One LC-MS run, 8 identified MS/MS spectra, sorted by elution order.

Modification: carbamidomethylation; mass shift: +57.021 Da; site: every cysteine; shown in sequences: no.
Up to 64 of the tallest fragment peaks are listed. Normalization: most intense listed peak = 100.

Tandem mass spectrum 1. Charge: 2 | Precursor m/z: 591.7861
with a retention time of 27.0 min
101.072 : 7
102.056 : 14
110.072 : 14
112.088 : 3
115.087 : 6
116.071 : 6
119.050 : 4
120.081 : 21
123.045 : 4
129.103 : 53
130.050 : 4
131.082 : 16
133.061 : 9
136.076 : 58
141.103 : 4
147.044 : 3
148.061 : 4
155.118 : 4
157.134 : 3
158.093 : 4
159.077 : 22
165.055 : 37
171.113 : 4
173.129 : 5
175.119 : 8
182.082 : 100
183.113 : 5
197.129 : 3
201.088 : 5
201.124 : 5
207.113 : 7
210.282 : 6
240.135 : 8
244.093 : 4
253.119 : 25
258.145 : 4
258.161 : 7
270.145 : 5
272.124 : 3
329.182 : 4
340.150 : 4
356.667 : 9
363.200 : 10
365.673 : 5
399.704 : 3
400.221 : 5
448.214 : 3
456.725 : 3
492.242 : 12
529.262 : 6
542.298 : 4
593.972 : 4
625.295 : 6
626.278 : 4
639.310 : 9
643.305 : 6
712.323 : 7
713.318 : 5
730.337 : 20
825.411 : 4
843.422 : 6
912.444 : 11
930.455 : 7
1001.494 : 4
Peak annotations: 182.082 y1 +Y, 253.119 y2 +A, 340.150 y3 +S, 258.145 b2 +KE, 329.182 b3 +A, 400.221 b4 +A, 529.262 b5 +E, 643.305 b6 +N, 730.337 b7 +S, 365.673 b7^2+, 843.422 b8 +L, 930.455 b9 +S, 1001.494 b10 +A, 240.135 b2-H2O, 625.295 b6-H2O, 626.278 b6-NH3, 712.323 b7-H2O, 713.318 b7-NH3, 356.667 b7-H2O^2+, 825.411 b8-H2O, 912.444 b9-H2O, 456.725 b9-H2O^2+, 492.242 b10-H2O^2+, 131.082 int(SA-CO), 159.077 int(SA), 173.129 int(SL-CO), 183.113 int(SL-H2O), 201.088 int(EA), 201.124 int(SL), 244.093 int(EN), 272.124 int(EAA), 102.056 imm E, 136.076 imm Y
Assignment: KEAAENSLSAY
Confidence: secure
Calculated monoisotopic mass: 1181.5564 Da
Intensity explained: 60%
Measured neutral mass: 1181.558 Da

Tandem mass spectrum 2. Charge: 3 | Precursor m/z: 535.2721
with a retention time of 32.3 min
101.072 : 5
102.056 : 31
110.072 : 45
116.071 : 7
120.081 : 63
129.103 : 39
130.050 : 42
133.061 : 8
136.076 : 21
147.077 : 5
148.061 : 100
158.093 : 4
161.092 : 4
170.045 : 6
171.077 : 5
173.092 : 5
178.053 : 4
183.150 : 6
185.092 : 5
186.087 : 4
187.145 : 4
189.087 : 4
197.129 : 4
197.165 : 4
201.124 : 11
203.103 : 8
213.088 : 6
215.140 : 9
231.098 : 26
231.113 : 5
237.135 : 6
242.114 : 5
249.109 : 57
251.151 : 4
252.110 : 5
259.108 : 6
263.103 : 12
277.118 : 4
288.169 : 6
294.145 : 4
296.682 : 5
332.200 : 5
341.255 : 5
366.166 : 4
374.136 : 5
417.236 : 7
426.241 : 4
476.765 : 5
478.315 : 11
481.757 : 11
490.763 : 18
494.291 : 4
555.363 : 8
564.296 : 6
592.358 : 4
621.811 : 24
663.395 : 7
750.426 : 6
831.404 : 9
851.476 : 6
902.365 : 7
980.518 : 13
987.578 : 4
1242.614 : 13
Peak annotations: 148.061 y1 +E, 249.109 y2 +T, 341.255 b3 +KLV, 478.315 b4 +H, 592.358 b5 +N, 296.682 b5^2+, 663.395 b6 +A, 332.200 b6^2+, 750.426 b7 +S, 851.476 b8 +T, 426.241 b8^2+, 980.518 b9 +E, 490.763 b9^2+, 564.296 b10^2+ +F, 1242.614 b11 +D, 621.811 b11^2+, 130.050 y1-H2O, 231.098 y2-H2O, 288.169 b5-NH3^2+, 417.236 b8-H2O^2+, 481.757 b9-H2O^2+, 158.093 int(NA-CO), 161.092 int(ST-CO), 171.077 int(ST-H2O), 186.087 int(NA), 187.145 int(LT-CO), 189.087 int(ST), 197.129 int(LT-H2O), 215.140 int(LT), 237.135 int(VH), 252.110 int(HN), 259.108 int(EF-H2O), 263.103 int(FD), 277.118 int(EF), 102.056 imm E, 110.072 imm H, 120.081 imm F
Assignment: KLVHNASTEFDLTE
Confidence: secure
Calculated monoisotopic mass: 1602.7890 Da
Intensity explained: 74%
Measured neutral mass: 1602.794 Da

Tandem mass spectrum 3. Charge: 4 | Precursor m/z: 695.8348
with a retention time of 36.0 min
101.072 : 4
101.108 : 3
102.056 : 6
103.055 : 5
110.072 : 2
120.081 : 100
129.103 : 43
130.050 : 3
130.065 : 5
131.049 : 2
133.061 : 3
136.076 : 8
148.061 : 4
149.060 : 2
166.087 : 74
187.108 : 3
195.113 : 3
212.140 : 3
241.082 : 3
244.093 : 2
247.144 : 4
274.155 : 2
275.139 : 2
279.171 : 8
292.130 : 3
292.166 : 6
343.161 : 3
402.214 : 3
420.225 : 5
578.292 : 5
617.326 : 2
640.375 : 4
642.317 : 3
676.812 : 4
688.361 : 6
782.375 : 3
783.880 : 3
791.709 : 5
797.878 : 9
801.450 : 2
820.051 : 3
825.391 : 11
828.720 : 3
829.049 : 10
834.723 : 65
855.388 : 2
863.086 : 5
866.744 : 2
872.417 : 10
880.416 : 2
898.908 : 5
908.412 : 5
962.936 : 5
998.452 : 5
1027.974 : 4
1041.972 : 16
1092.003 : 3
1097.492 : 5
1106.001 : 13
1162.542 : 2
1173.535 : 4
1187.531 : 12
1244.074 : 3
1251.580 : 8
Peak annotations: 166.087 y1 +F, 279.171 y2 +I, 880.416 y15^2+, 292.166 b2 +KY, 420.225 b3 +Q, 578.292 b5 +SA, 908.412 b8 +QSD, 791.709 b21^3+, 1251.580 b22^2+ +E, 834.723 b22^3+, 872.417 b23^3+ +I, 274.155 b2-H2O, 275.139 b2-NH3, 402.214 b3-H2O, 101.108 a1, 292.130 int(YQ), 101.072 imm Q, 102.056 imm E, 120.081 imm F, 136.076 imm Y
Assignment: KYQSAQSDLESTQRESRGYSAEIF
Confidence: probable
Calculated monoisotopic mass: 2779.3049 Da
Intensity explained: 58%
Measured neutral mass: 2779.310 Da

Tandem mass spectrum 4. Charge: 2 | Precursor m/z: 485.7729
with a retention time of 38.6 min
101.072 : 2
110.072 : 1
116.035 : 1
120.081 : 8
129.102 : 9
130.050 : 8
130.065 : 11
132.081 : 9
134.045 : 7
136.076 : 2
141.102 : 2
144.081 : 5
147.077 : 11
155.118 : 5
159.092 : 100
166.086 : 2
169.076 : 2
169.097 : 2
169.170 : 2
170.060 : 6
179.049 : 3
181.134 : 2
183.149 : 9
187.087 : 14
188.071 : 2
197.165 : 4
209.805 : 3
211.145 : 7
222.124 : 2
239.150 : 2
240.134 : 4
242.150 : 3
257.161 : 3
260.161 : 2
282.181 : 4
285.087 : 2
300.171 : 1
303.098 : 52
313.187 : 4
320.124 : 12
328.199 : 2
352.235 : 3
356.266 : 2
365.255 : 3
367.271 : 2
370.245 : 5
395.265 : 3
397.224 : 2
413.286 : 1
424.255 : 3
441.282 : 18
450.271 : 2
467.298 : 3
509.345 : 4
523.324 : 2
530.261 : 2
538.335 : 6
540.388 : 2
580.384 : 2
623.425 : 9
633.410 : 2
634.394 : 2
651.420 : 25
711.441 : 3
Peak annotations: 134.045 y1 +D, 320.124 y2 +W, 530.261 y4 +PI, 257.161 b2 +KQ, 370.245 b3 +L, 441.282 b4 +A, 538.335 b5 +P, 651.420 b6 +I, 116.035 y1-H2O, 239.150 b2-H2O, 240.134 b2-NH3, 352.235 b3-H2O, 424.255 b4-NH3, 633.410 b6-H2O, 634.394 b6-NH3, 413.286 a4, 623.425 a6, 141.102 int(AP-CO), 169.097 int(AP), 183.149 int(PI-CO), 211.145 int(PI), 242.150 int(QL), 282.181 int(LAP), 300.171 int(IW), 313.187 int(QLA), 395.265 int(LAPI), 397.224 int(PIW), 101.072 imm Q, 159.092 imm W
Assignment: KQLAPIWD
Confidence: secure
Calculated monoisotopic mass: 969.5284 Da
Intensity explained: 56%
Measured neutral mass: 969.531 Da

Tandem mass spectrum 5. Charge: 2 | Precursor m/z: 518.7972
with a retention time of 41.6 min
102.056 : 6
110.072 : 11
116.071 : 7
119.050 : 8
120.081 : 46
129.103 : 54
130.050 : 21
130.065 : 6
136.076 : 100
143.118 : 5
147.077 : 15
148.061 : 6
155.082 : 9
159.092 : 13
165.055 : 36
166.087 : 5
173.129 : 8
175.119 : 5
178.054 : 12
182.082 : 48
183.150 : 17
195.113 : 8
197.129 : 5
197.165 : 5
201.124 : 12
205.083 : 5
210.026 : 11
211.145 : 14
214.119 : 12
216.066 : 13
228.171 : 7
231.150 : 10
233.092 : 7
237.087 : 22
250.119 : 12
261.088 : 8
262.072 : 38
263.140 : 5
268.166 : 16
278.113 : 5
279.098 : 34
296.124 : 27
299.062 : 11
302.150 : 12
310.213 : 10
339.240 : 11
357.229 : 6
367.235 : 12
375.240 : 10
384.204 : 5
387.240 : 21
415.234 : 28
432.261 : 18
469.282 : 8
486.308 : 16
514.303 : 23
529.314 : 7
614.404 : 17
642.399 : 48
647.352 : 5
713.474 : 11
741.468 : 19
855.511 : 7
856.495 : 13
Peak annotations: 182.082 y1 +Y, 296.124 y2 +N, 228.171 b2 +KV, 375.240 b3 +F, 432.261 b4 +G, 529.314 b5 +P, 642.399 b6 +L, 741.468 b7 +V, 855.511 b8 +N, 278.113 y2-H2O, 279.098 y2-NH3, 211.145 b2-NH3, 357.229 b3-H2O, 415.234 b4-NH3, 614.404 a6, 713.474 a7, 155.082 int(GP), 214.119 int(VN), 268.166 int(GPL), 302.150 int(FGP), 310.213 int(PLV), 367.235 int(GPLV), 120.081 imm F, 136.076 imm Y
Assignment: KVFGPLVNY
Confidence: secure
Calculated monoisotopic mass: 1035.5753 Da
Intensity explained: 51%
Measured neutral mass: 1035.580 Da

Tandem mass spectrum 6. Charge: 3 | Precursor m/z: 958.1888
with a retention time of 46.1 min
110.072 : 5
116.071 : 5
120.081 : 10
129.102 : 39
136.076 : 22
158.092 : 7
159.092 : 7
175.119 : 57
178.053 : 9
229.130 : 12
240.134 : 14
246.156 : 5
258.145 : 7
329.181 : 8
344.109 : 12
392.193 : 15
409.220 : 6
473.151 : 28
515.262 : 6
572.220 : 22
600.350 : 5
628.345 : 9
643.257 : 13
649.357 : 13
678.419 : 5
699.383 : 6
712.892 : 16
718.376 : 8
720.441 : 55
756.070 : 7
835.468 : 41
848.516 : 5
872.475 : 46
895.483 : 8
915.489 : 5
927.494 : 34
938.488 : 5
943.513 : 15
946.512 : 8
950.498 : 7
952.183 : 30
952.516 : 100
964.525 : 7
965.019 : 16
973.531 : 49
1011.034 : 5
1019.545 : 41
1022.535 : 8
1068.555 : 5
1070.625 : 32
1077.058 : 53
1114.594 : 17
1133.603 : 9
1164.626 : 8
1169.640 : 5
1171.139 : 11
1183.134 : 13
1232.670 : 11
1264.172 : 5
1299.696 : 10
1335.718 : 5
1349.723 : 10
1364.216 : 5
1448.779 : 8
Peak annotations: 175.119 y1 +R, 246.156 y2 +A, 409.220 y3 +Y, 720.441 y6 +LVV, 835.468 y7 +D, 950.498 y8 +D, 1164.626 y10 +TI, 1448.779 y13 +GQV, 895.483 y16^2+ +QGR, 973.531 y17^2+ +R, 872.475 y23^3+, 915.489 y24^3+ +E, 258.145 b2 +KE, 329.181 b3 +A, 515.262 b4 +W, 628.345 b5 +L, 699.383 b6 +A, 927.494 b8 +ID, 712.892 b12^2+, 1019.545 b18^2+, 1077.058 b19^2+ +D, 1133.603 b20^2+ +L, 1183.134 b21^2+ +V, 1232.670 b22^2+ +V, 1349.723 b24^2+ +YA, 158.092 y1-NH3, 229.130 y2-NH3, 392.193 y3-NH3, 964.525 y17-H2O^2+, 965.019 y17-NH3^2+, 1022.535 y18-NH3^2+, 1114.594 y20-NH3^2+, 1171.139 y21-NH3^2+, 1264.172 y22-NH3^2+, 1299.696 y23-NH3^2+, 1364.216 y24-NH3^2+, 240.134 b2-H2O, 1011.034 b18-NH3^2+, 1068.555 b19-NH3^2+, 600.350 a5, 952.183 prec-H2O^3+, 952.516 prec-NH3^3+, 136.076 imm Y, 159.092 imm W
Assignment: KEAWLAIDRQGRGQVTIDDLVVYAR
Confidence: secure
Calculated monoisotopic mass: 2871.5355 Da
Intensity explained: 76%
Source protein: EF-hand domain-containing protein (A0A1I8GCD0)
Species: Macrostomum lignano
Measured neutral mass: 2871.545 Da

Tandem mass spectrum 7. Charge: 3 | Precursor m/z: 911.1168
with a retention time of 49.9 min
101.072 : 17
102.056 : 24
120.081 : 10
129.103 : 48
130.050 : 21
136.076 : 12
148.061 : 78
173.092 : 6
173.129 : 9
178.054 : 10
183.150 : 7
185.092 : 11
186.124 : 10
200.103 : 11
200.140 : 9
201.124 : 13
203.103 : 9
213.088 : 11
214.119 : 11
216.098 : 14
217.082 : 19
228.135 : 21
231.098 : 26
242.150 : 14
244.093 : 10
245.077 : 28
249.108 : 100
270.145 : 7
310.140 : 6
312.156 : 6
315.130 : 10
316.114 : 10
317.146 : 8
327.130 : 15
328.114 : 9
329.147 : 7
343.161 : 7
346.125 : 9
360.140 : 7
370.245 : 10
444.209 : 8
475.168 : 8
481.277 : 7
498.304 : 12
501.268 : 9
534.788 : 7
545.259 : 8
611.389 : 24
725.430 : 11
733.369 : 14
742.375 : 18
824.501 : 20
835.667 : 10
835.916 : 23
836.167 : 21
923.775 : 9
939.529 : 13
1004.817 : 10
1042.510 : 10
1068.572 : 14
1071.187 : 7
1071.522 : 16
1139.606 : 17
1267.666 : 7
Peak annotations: 148.061 y1 +E, 249.108 y2 +T, 370.245 b3 +KQL, 498.304 b4 +Q, 611.389 b5 +I, 725.430 b6 +N, 824.501 b7 +V, 939.529 b8 +D, 1068.572 b9 +E, 534.788 b9^2+, 1139.606 b10 +A, 1267.666 b11 +Q, 742.375 b13^2+ +DT, 130.050 y1-H2O, 231.098 y2-H2O, 360.140 y3-H2O, 475.168 y4-H2O, 481.277 b4-NH3, 733.369 b13-H2O^2+, 173.092 int(AT), 185.092 int(TT-H2O), 186.124 int(NV-CO), 200.103 int(AQ), 200.140 int(IN-CO), 203.103 int(TT), 214.119 int(NV), 216.098 int(TN), 217.082 int(DT), 228.135 int(IN), 242.150 int(QL), 244.093 int(QD), 245.077 int(DE), 315.130 int(AQD), 316.114 int(DEA), 317.146 int(TTN), 328.114 int(DET-H2O), 329.147 int(NVD), 343.161 int(NLD), 346.125 int(DET), 444.209 int(TNLD), 101.072 imm Q, 102.056 imm E
Assignment: KQLQINVDEAQDTLAAATTNLDETE
Confidence: secure
Calculated monoisotopic mass: 2730.3196 Da
Intensity explained: 72%
Measured neutral mass: 2730.329 Da

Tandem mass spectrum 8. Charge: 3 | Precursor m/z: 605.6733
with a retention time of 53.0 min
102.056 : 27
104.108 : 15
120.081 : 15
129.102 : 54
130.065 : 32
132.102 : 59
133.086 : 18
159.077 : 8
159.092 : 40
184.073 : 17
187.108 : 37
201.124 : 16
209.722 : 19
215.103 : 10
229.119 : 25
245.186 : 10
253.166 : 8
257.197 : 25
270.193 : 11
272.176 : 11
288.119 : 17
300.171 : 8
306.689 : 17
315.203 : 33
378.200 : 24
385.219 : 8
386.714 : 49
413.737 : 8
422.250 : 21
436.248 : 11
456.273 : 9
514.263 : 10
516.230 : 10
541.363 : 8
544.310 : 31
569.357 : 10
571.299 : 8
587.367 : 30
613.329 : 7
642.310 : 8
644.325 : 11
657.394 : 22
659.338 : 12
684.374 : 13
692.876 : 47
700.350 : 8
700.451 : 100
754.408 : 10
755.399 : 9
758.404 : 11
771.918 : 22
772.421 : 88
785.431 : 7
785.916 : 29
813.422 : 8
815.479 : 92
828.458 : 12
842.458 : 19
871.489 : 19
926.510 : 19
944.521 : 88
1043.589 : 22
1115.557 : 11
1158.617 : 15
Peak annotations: 132.102 y1 +L, 245.186 y2 +L, 587.367 y4 +RW, 700.451 y5 +L, 815.479 y6 +D, 944.521 y7 +E, 1043.589 y8 +V, 1158.617 y9 +D, 257.197 b2 +KK, 129.102 b2^2+, 544.310 b5 +TGE, 657.394 b6 +I, 772.421 b7 +D, 386.714 b7^2+, 871.489 b8 +V, 436.248 b8^2+, 1115.557 b10 +ED, 692.876 b12^2+ +LR, 785.916 b13^2+ +W, 842.458 b14^2+ +L, 569.357 y4-H2O, 926.510 y7-H2O, 571.299 y9-NH3^2+, 754.408 b7-H2O, 755.399 b7-NH3, 378.200 b7-NH3^2+, 159.077 int(TG), 187.108 int(DV-CO), 201.124 int(ID-CO), 215.103 int(DV), 229.119 int(ID), 270.193 int(LR), 272.176 int(WL-CO), 288.119 int(TGE), 300.171 int(WL), 385.219 int(DLR), 456.273 int(LRW), 514.263 int(EDLR), 102.056 imm E, 159.092 imm W
Assignment: KKTGEIDVEDLRWLL
Confidence: secure
Calculated monoisotopic mass: 1813.9938 Da
Intensity explained: 77%
Measured neutral mass: 1813.998 Da

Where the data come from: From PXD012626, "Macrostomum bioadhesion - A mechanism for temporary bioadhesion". The sample originates from Macrostomum lignano. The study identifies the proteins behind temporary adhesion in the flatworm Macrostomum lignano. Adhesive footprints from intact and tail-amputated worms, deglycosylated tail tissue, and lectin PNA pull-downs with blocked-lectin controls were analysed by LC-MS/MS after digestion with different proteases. The sample: strain: DV1; material: tail tissue; extract: deglycosylated. Digestion: Lys-N. Acquisition details: instrument Q Exactive, fragmentation HCD.